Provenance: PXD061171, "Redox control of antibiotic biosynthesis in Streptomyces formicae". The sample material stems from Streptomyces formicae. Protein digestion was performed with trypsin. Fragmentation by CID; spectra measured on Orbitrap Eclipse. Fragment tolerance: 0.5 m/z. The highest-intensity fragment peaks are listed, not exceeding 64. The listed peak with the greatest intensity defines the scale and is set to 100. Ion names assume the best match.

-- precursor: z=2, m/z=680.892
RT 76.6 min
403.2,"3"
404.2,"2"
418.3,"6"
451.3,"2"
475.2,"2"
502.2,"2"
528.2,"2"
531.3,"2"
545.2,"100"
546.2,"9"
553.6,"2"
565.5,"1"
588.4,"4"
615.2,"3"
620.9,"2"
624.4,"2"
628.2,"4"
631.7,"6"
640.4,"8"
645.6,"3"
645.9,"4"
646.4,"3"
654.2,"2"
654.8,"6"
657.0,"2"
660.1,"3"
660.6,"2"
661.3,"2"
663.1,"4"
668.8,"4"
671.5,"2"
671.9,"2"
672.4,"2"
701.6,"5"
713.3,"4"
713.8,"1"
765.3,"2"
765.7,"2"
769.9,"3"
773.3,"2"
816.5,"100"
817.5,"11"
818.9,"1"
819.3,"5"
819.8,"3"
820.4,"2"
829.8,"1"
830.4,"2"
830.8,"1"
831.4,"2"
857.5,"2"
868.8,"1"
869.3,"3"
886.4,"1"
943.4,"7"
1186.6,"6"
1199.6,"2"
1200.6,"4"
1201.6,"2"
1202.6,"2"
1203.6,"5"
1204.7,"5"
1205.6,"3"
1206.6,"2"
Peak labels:
  545.2 y5
  943.4 y9
  418.3 b1
  588.4 b3
  701.6 b4
  816.5 b5
  1186.6 b9
  528.2 y5-NH3
  671.9 parent-H2O²⁺
  546.2 y5 iso1
  817.5 b5 iso1
Peptide call: [TMTpro]-LGLLDPASDR - 99%
PTMs: a TMTpro tag on the N-terminus; Chemical formula: C53[13C]7H102N14[15N]2O19; Share of listed intensity explained: 64%; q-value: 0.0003; Source protein: Enhanced intracellular survival protein (KY5_2754, A0A291Q828); Species: Streptomyces formicae; Measured neutral mass: 1359.769 Da; Order taken from the database: G2-L3, P6-D9